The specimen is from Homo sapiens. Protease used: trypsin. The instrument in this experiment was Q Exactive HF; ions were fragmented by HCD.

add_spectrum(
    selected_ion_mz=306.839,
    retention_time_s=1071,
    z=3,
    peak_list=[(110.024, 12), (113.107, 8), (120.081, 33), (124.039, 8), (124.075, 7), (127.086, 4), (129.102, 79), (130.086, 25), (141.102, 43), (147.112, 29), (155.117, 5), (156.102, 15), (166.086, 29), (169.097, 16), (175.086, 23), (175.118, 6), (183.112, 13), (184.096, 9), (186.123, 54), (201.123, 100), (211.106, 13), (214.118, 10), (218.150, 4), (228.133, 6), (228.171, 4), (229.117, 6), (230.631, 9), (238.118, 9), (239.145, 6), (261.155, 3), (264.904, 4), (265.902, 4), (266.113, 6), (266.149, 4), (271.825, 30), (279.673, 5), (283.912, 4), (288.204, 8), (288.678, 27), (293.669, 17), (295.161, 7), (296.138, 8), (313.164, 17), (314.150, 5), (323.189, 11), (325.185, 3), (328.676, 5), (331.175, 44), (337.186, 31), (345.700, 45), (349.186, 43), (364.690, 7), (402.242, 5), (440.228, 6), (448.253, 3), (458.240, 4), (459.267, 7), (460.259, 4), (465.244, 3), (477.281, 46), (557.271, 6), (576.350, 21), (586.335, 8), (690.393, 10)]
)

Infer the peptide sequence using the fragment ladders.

The precursor ion (m/z 306.839, charge 3+) has a neutral mass of 917.495 Da.

y series from the C-terminal end, starting value H2O + H+ (19.018):
y1 147.112: +128.094 = K
y(n) 349.186: +202.074 = a gap that may be A + M, or D + S (this step gives no order)
y(n) 477.281: +128.095 = K
y(n) 576.350: +99.069 = V
y(n) 690.393: +114.043 = N
Spacing between the final y ion and MH+: 228.11 = a gap that may be D + L/I, or E + V, or M + P (this step gives no order)

Partial sequence: {228.11}NVK{202.074}K.

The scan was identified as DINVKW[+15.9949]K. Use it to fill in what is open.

DI accounts for the 228.11 gap (calc. 228.111).
W[+15.9949] accounts for the 202.074 gap (calc. 202.074).
The whole peptide comes to 917.497 Da, against 917.495 measured.

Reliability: 90%
Fragment assignments: 129.102 (y(1)-H2O) | 130.086 (y(1)-NH3) | 147.112 (y(1)) | 186.123 (int. NV-CO) | 201.123 (a(2)) | 211.106 (b(2)-H2O) | 214.118 (int. NV) | 228.133 (int. IN) | 228.171 (int. VK) | 229.117 (b(2)) | 230.631 (y(3)-NH3++) | 239.145 (y(3)++) | 288.678 (y(4)++) | 331.175 (y(2)-H2O) | 337.186 (y(5)-NH3++) | 345.700 (y(5)++) | 349.186 (y(2)) | 402.242 (y(6)++) | 459.267 (y(3)-H2O) | 460.259 (y(3)-NH3) | 477.281 (y(3)) | 576.350 (y(4)) | 690.393 (y(5))